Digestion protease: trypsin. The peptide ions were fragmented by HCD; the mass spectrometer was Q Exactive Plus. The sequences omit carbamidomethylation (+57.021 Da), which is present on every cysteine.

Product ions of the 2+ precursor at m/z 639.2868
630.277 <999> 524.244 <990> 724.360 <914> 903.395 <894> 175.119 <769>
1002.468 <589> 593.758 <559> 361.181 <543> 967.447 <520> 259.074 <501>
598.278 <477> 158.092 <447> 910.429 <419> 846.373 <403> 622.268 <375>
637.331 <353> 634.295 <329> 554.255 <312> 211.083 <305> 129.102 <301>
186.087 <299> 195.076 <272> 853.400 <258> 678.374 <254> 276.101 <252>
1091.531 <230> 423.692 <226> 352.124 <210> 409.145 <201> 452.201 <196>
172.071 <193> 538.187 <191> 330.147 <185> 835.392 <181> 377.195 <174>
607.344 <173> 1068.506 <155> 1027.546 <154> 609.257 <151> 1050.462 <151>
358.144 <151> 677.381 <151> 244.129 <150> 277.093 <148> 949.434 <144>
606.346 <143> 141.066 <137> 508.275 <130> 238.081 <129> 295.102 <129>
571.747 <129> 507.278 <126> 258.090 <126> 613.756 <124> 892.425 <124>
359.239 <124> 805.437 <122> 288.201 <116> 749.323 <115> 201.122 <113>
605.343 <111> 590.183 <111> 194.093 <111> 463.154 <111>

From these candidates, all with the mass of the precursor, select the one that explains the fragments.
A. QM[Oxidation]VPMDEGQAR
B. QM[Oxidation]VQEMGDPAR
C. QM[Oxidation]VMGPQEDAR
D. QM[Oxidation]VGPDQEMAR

Selected: D, QM[Oxidation]VGPDQEMAR.

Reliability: high, 99%
Peak identities:
158.092  y1-NH3
175.119  y1
258.090  b2-H2O
259.074  b2-NH3
276.101  b2
358.144  b3-NH3
377.195  y3
423.692  y7++
452.201  y8++
630.277  precursor-H2O++
634.295  y5
749.323  y6
846.373  y7
903.395  y8
1002.468  y9